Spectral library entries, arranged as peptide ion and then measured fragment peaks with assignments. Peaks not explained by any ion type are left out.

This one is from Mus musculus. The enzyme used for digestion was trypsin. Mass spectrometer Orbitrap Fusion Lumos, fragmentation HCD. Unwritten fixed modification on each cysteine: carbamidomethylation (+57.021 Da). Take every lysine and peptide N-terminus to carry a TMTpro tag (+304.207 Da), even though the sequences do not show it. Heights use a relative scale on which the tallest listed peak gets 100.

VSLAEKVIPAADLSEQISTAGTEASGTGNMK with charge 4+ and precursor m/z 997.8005
* mz[240.099]=2 "int. EQ-H2O"
* mz[240.134]=3 "int. PAA"
* mz[258.109]=2 "int. EQ"
* mz[305.215]=4 "intact tag"
* mz[345.140]=2 "int. SEQ"
* mz[355.161]=7 "int. PAAD"
* mz[376.289]=2 "a1+"
* mz[404.283]=5 "b1+"
* mz[451.320]=18 "y1+"
* mz[458.224]=2 "int. LSEQ"
* mz[468.246]=5 "int. PAADL"
* mz[555.278]=2 "int. PAADLS"
* mz[582.361]=9 "y2+"
* mz[604.398]=3 "b3+"
* mz[618.895]=12 "b6++"
* mz[668.429]=35 "b7++"
* mz[675.435]=3 "b4+"
* mz[696.404]=5 "y3+"
* mz[724.971]=100 "b8++"
* mz[753.426]=12 "y4+"
* mz[804.475]=2 "b5+"
* mz[809.015]=7 "b10++"
* mz[844.532]=6 "b11++"
* mz[854.473]=5 "y5+"
* mz[902.048]=19 "b12++"
* mz[911.494]=13 "y6+"
* mz[958.591]=12 "b13++"
* mz[980.518]=2 "y7-H2O+"
* mz[993.098]=3 "b14-H2O++"
* mz[1002.101]=9 "b14++"
* mz[1051.557]=2 "y8-H2O+"
* mz[1057.616]=4 "b15-H2O++"
* mz[1066.627]=10 "b15++"
* mz[1069.564]=11 "y8+"
* mz[1130.660]=10 "b16++"
* mz[1180.591]=2 "y9-H2O+"
* mz[1187.201]=3 "b17++"
* mz[1198.607]=2 "y9+"
* mz[1335.851]=5 "b7+"
* mz[1356.675]=5 "y11+"
* mz[1448.932]=9 "b8+"
ID confidence: 99%

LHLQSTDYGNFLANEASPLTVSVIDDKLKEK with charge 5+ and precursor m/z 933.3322
* mz[110.071]=14 "imm H"
* mz[120.080]=33 "imm F"
* mz[186.087]=13 "int. AN"
* mz[244.092]=31 "int. NE"
* mz[305.214]=26 "intact tag"
* mz[315.130]=21 "int. ANE"
* mz[398.753]=37 "b4++"
* mz[418.298]=47 "b1+"
* mz[442.269]=16 "b5++"
* mz[451.321]=49 "y1+"
* mz[527.361]=20 "a2+"
* mz[541.304]=16 "b7-H2O++"
* mz[550.309]=100 "b7++"
* mz[555.356]=41 "b2+"
* mz[580.363]=20 "y2+"
* mz[631.837]=29 "b8++"
* mz[660.349]=31 "b9++"
* mz[668.440]=34 "b3+"
* mz[717.371]=100 "b10++"
* mz[779.527]=24 "y5++"
* mz[790.904]=80 "b11++"
* mz[796.494]=22 "b4+"
* mz[833.183]=31 "y14+++"
* mz[837.043]=16 "y6++"
* mz[847.446]=20 "b12++"
* mz[894.553]=24 "y7++"
* mz[951.092]=30 "y8++"
* mz[1044.151]=54 "y10++"
* mz[1093.679]=18 "y11++"
* mz[1099.601]=20 "b7+"
* mz[1144.202]=16 "y12++"
* mz[1249.270]=34 "y14++"
ID confidence: 99%

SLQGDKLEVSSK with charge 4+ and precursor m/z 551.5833
* mz[101.071]=7 "imm Q"
* mz[102.055]=6 "imm E"
* mz[243.134]=8 "int. LE"
* mz[269.681]=5 "y2++"
* mz[305.215]=31 "intact tag"
* mz[392.246]=27 "b1+"
* mz[451.320]=51 "y1+"
* mz[487.320]=4 "b2-H2O+"
* mz[505.331]=40 "b2+"
* mz[520.344]=4 "y2-H2O+"
* mz[538.353]=31 "y2+"
* mz[546.397]=4 "int. KL"
* mz[548.336]=4 "int. DK"
* mz[605.358]=25 "int. GDK"
* mz[610.862]=10 "b6-NH3++"
* mz[619.375]=100 "b6++"
* mz[625.385]=60 "y3+"
* mz[633.390]=9 "b3+"
* mz[675.916]=19 "b7++"
* mz[724.454]=22 "y4+"
* mz[740.439]=35 "b8++"
* mz[805.436]=12 "b5+"
* mz[853.499]=13 "y5+"
ID confidence: 99%

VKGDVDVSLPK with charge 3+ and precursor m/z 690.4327
* mz[274.690]=6 "y2++"
* mz[305.215]=10 "intact tag"
* mz[376.289]=4 "a1+"
* mz[404.283]=12 "b1+"
* mz[418.797]=3 "b2++"
* mz[451.320]=12 "y1+"
* mz[504.821]=29 "b4++"
* mz[548.374]=100 "y2+"
* mz[554.355]=3 "b5++"
* mz[611.869]=42 "b6++"
* mz[661.403]=11 "b7++"
* mz[661.459]=8 "y3+"
* mz[695.915]=15 "b8-H2O++"
* mz[696.416]=16 "b8-H2O++ isotope"
* mz[704.919]=21 "b8++"
* mz[748.490]=11 "y4+"
* mz[752.457]=5 "b9-H2O++"
* mz[752.958]=7 "b9-H2O++ isotope"
* mz[761.462]=3 "b9++"
* mz[761.964]=5 "b9++ isotope"
* mz[847.559]=8 "y5+"
* mz[962.590]=3 "y6+"
* mz[1008.638]=4 "b4+"
* mz[1061.658]=3 "y7+"
* mz[1222.730]=6 "b6+"
* mz[1233.701]=3 "y9+"
* mz[1321.798]=2 "b7+"
* mz[1408.831]=4 "b8+"
* mz[1409.836]=5 "b8+ isotope"
ID confidence: 99%